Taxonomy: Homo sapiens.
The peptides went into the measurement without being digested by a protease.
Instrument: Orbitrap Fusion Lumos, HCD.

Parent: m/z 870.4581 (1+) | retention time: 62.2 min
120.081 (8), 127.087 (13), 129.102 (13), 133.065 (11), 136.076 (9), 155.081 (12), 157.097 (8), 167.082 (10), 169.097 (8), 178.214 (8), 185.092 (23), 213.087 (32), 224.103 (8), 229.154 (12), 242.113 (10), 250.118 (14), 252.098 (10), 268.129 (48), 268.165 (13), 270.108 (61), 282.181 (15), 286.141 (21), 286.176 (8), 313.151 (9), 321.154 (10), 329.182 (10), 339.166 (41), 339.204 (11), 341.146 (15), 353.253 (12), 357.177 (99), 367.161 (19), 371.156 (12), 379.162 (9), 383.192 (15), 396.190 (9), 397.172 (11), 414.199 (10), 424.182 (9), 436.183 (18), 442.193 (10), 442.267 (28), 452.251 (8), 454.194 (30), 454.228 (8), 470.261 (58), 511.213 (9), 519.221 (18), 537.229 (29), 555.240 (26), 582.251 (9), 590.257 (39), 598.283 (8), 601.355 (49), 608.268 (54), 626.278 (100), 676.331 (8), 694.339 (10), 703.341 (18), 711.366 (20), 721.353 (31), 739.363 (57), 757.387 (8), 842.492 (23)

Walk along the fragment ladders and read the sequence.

The uncharged mass of the precursor at m/z 870.4581 (1+) is 869.451 Da.

b ions: N-terminus first, starting mass one proton (1.007):
b2 155.081: +154.074 = possibly G + P
b3 270.108: +115.027 = D
b4 367.161: +97.053 = P
b5 454.194: +87.033 = S
b6 555.240: +101.046 = T
b7 626.278: +71.038 = A
b8 739.363: +113.085 = L/I
Remaining mass between the last b ion and MH+ - H2O: 113.08 = L/I

That gives {154.074}DPSTALL; these steps do not settle the rest. L = Leu or Ile.

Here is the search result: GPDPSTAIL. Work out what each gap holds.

Gap 154.074 -> GP (154.074)
Calculated mass 869.449 Da; observed 869.451 Da.

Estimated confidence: 99%
Labelled peaks:
601.355	y6
155.081	b2
270.108	b3
367.161	b4
454.194	b5
555.240	b6
626.278	b7
739.363	b8
436.183	b5-H2O
537.229	b6-H2O
608.268	b7-H2O
721.353	b8-H2O
127.087	a2
242.113	a3
339.166	a4
598.283	a7
711.366	a8
268.129	internal PST-H2O
268.165	internal TAI-H2O
286.141	internal PST
286.176	internal TAI
357.177	internal PSTA
397.172	internal PDPS
470.261	internal PSTAI